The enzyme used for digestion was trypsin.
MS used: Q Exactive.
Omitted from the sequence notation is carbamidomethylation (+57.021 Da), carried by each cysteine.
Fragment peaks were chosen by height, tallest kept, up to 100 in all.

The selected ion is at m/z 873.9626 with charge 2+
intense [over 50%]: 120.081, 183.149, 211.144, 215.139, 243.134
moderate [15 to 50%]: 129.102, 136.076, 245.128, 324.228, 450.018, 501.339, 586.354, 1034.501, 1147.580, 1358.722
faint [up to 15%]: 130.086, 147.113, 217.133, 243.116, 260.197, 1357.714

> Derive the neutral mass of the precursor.
First m/z − 1.00728, then × 2: 1745.911 Da.

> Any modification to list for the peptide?
None to report.

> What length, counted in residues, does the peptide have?
15 residues in total.

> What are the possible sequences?
IEFPILDDSSELQLK
Match confidence: 0.99

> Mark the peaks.
120.08 Imm-F, 129.10 y1-H2O, 130.09 y1-NH3, 147.11 y1, 183.15 internal PI-CO, 211.14 internal PI, 215.14 a2, 217.13 internal FP-CO, 243.13 b2, 245.13 internal FP, 260.20 y2, 324.23 internal PIL, 501.34 y4, 1034.50 y9, 1147.58 y10, 1357.71 y12, 1358.72 y12 M+1

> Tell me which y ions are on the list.
y1, y2, y4, y9, y10 and y12.

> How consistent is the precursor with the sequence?
A theoretical m/z of 873.9616 puts the error at +1.1 ppm.

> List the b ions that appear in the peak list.
b2.

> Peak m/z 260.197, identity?
m/z: 260.197 | Ion: y2 | Description: the last 2 residues (LK), charge 1+